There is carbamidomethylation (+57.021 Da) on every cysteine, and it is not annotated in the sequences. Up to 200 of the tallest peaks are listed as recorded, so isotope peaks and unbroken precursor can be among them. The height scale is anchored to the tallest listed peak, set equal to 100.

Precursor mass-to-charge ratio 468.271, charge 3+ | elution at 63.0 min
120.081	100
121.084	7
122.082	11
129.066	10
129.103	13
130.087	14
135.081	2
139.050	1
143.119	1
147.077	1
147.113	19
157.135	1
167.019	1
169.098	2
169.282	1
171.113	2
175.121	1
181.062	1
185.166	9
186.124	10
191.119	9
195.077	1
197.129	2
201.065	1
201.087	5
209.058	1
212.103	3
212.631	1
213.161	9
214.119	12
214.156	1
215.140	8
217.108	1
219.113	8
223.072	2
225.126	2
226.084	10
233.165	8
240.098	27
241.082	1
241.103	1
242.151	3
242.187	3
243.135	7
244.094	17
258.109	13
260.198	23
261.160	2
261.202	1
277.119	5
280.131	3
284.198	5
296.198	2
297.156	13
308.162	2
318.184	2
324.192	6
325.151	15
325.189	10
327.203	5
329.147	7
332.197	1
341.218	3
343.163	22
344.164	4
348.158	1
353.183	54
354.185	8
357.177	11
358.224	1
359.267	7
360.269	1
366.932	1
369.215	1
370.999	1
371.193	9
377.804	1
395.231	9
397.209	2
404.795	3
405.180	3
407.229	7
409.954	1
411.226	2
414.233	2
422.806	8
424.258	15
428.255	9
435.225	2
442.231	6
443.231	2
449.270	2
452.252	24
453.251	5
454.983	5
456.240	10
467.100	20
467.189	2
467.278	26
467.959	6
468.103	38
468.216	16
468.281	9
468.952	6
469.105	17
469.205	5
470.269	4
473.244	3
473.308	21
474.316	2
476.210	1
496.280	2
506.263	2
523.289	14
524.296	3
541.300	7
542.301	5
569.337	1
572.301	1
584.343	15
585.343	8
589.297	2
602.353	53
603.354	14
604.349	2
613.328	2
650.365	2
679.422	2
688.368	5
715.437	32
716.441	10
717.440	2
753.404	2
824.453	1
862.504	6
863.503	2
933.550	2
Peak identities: [(147.113, "y1 +K"), (260.198, "y2 +L"), (359.267, "y3 +V"), (473.308, "y4 +N"), (602.353, "y5 +E"), (715.437, "y6 +L"), (358.224, "y6^2"), (862.504, "y7 +F"), (933.550, "y8 +A"), (258.109, "b2 +EQ"), (371.193, "b3 +L"), (541.300, "b5 +VA"), (688.368, "b6 +F"), (129.103, "y1-18"), (130.087, "y1-17"), (242.187, "y2-18"), (584.343, "y5-18"), (240.098, "b2-18"), (241.082, "b2-17"), (353.183, "b3-18"), (452.252, "b4-18"), (523.289, "b5-18"), (143.119, "internal VA-28"), (171.113, "internal VA"), (185.166, "internal LV-28"), (186.124, "internal NV-28"), (191.119, "internal AF-28"), (213.161, "internal LV"), (214.119, "internal NV"), (214.156, "internal QL-28"), (215.140, "internal LE-28"), (219.113, "internal AF"), (225.126, "internal LE-18"), (226.084, "internal EN-18"), (233.165, "internal FL-28"), (242.151, "internal QL"), (243.135, "internal LE"), (244.094, "internal EN"), (261.160, "internal FL"), (284.198, "internal LVA"), (318.184, "internal VAF"), (325.151, "internal ENV-18"), (327.203, "internal NVL"), (332.197, "internal AFL"), (341.218, "internal QLV"), (343.163, "internal ENV"), (357.177, "internal LEN"), (120.081, "immonium F"), (121.084, "immonium F iso1"), (241.103, "b2-18 iso1"), (261.202, "y2 iso1"), (344.164, "internal ENV iso1"), (354.185, "b3-18 iso1"), (360.269, "y3 iso1"), (453.251, "b4-18 iso1"), (474.316, "y4 iso1"), (524.296, "b5-18 iso1"), (585.343, "y5-18 iso1"), (603.354, "y5 iso1"), (716.441, "y6 iso1"), (717.440, "y6 iso2"), (863.503, "y7 iso1")]
Interpretation: EQLVAFLENVLK
Confidence: firm
Modified residues: none
Molecular formula: C65H107N15O19
Calculated monoisotopic mass: 1401.7868 Da
Intensity explained: 66%
Cleavages seen: 10 of 11
Taxon: Homo sapiens
Observed mass: 1401.791 Da
Residues the ladder does not order: E1-Q2

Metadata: Sampled organism(s): Homo sapiens. The proteins underwent trypsin digestion. The data were collected using HCD fragmentation.